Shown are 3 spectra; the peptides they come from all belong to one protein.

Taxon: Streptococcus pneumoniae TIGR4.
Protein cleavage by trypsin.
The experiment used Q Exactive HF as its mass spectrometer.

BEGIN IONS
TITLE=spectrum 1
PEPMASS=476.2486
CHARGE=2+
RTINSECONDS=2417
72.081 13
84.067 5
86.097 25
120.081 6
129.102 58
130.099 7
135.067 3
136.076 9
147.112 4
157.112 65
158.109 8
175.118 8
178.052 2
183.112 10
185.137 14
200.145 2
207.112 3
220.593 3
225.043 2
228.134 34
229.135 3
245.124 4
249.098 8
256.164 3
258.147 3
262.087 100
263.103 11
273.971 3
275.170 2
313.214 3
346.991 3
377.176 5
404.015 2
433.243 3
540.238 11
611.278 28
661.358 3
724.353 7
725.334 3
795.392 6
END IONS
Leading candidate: GVAIAYDSR - 99%
Fragment matches:
72.081  V immonium
86.097  L/I immonium
129.102  a2
136.076  Y immonium
175.118  y1
228.134  b3
229.135  b3 iso1
245.124  y2-17
256.164  internal-AIA
377.176  y3
540.238  y4
611.278  y5
724.353  y6
795.392  y7

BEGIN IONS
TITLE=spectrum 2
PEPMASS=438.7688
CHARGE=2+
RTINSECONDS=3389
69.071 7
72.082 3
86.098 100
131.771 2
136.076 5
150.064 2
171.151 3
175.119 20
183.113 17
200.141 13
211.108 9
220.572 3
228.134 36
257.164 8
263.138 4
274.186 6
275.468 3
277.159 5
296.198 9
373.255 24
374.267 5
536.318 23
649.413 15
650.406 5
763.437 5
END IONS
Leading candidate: INIYVVR - 99%
Fragment matches:
72.082  V immonium
86.098  L/I immonium
136.076  Y immonium
175.119  y1
200.141  a2
211.108  b2-17
228.134  b2
257.164  y2-17
263.138  internal-YV
274.186  y2
373.255  y3
536.318  y4
649.413  y5
763.437  y6

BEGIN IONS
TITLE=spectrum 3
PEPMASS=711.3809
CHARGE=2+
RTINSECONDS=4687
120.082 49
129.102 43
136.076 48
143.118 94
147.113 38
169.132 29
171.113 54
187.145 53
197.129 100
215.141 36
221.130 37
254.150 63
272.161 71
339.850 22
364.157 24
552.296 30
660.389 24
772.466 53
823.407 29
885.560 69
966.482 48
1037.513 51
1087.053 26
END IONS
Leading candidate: GLTLADGIEEIYK - 99%
Fragment matches:
129.102  y1-18
136.076  Y immonium
143.118  a2
147.113  y1
171.113  b2
254.150  b3-18
272.161  b3
552.296  y4
966.482  y8
1037.513  y9

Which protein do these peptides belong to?
Phosphoglucomutase (pgm, A0A0H2UQR8).

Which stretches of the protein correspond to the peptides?
INIYVVR (58-64), GVAIAYDSR (85-93), GLTLADGIEEIYK (437-449).

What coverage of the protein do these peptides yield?
5% of the protein: 29 of 572 residues.